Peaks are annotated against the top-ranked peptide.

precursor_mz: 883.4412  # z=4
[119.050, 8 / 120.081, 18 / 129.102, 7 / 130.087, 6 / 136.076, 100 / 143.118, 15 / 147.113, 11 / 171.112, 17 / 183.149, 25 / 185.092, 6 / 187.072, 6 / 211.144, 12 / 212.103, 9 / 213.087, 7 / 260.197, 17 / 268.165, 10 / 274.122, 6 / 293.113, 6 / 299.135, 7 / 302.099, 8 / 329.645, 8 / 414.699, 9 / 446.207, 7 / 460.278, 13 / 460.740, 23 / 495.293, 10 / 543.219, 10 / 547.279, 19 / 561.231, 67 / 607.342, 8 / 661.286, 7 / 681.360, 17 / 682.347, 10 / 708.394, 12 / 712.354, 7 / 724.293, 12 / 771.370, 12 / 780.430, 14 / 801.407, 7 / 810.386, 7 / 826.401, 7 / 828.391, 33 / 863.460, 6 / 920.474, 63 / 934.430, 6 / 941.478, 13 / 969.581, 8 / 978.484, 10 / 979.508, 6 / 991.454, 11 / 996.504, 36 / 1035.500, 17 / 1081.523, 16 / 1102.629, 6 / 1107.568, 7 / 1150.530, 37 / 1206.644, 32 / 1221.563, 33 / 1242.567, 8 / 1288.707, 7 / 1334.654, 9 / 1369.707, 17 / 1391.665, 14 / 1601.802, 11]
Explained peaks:
y1 +K: 147.113
y2 +L: 260.197
y4 +AE: 460.278
y5 +F: 607.342
y6 +T: 708.394
y8 +PD: 920.474
y8²⁺: 460.740
y9 +D: 1035.500
y10 +D: 1150.530
y11 +A: 1221.563
y12 +L: 1334.654
y13 +G: 1391.665
y15 +PL: 1601.802
y15²⁺: 801.407
y21²⁺: 1081.523
b2 +VA: 171.112
b6: 495.293
b8 +GE: 681.360
b9 +V: 780.430
b11 +TD: 996.504
b13 +PI: 1206.644
b14 +Y: 1369.707
y1-H2O: 129.102
y1-NH3: 130.087
b10-H2O: 863.460
b11-H2O: 978.484
a2: 143.118
PL-CO internal: 183.149
DP-CO internal: 185.092
GE internal: 187.072
PL internal: 211.144
GGP internal: 212.103
DP internal: 213.087
GPL internal: 268.165
PGGS internal: 299.135
ADD internal: 302.099
PGGSF internal: 446.207
PGGSFD internal: 561.231
PDTFAE internal: 661.286
Imm-F: 120.081
Imm-Y: 136.076
Candidate: VAGGPLGEVTDPIYPGGSFDPLGLADDPDTFAELK
P(correct): 0.99
Chemical formula: C160H240N36O54; Intensity explained: 77%; Backbone bonds with an ion: 19 of 34; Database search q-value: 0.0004; Measured neutral mass: 3529.736 Da; Stretches of unproven order: V1-A2, G3-L6, G7-E8, T10-D11, P12-I13, P15-D20, P21-L22, P28-D29, A32-E33

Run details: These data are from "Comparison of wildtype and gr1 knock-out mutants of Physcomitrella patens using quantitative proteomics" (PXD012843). Organism(s): Physcomitrium patens. Proteins were cut into peptides with trypsin. The measurements used Q Exactive as the mass spectrometer and HCD for fragmentation.